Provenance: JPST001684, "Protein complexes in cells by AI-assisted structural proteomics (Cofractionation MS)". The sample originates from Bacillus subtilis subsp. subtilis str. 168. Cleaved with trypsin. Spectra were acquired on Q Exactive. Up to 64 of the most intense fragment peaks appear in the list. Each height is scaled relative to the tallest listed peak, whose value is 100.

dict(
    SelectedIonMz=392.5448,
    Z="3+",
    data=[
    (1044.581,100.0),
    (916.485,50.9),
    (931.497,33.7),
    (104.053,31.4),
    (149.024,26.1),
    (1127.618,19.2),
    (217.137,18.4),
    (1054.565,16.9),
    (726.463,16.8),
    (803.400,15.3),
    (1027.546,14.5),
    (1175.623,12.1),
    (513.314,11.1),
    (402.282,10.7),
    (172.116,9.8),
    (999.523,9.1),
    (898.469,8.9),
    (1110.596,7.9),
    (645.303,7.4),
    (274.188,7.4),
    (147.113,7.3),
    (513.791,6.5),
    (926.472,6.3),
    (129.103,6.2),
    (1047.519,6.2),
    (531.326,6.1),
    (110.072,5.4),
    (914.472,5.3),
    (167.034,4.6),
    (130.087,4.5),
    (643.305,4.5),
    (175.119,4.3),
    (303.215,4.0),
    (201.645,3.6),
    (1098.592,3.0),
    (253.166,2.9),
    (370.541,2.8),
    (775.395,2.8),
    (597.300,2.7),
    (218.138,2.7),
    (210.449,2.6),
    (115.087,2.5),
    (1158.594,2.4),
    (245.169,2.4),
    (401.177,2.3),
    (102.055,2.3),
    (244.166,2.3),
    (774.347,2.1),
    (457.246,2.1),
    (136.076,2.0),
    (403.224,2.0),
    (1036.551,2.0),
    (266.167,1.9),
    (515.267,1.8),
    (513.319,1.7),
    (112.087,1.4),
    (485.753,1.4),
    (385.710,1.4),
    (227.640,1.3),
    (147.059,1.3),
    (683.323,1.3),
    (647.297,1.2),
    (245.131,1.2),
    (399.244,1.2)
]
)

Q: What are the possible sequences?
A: MIREDEVRK
Certainty: firm

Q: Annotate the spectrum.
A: 102.055 [immonium E], 104.053 [immonium M], 112.087 [immonium R-NH3], 129.103 [y1-H2O], 130.087 [y1-NH3], 147.113 [y1], 201.645 [y3^2+], 217.137 [a2], 218.138 [a2 isotope], 245.131 [b2], 266.167 [y4^2+], 303.215 [y2], 401.177 [int RED], 402.282 [y3], 457.246 [y7-H2O^2+], 513.314 [y4-H2O], 513.791 [y8-H2O^2+], 515.267 [b8^2+], 531.326 [y4], 645.303 [b5], 774.347 [b6], 775.395 [y6], 914.472 [y7-NH3], 931.497 [y7], 1027.546 [y8-NH3], 1044.581 [y8], 1175.623 [precursor]

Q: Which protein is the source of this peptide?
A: Iron-sulfur cluster carrier protein (salA, P50863), residues 1 to 9.